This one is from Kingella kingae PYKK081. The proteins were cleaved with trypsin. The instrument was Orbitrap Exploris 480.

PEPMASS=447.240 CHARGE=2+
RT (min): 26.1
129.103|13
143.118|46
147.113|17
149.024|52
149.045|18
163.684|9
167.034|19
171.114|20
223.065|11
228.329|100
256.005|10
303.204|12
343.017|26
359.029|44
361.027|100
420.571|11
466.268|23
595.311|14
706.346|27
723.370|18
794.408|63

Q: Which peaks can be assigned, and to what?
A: y_1 +K = 147.113 | y_3 +GV = 303.204 | y_4 +Y = 466.268 | y_5 +E = 595.311 | y_6 +Q = 723.370 | y_7 +A = 794.408 | b_2 +VA = 171.114 | y_1-H2O = 129.103 | y_6-NH3 = 706.346 | a_2 = 143.118

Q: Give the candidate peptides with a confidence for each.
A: VAQEYGVK (99%)

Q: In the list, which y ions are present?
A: y1, y3, y4, y5, y6 and y7.

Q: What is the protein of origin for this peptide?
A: Small ribosomal subunit protein uS11 (rpsK, A0AAX2J271), residues 75 to 82.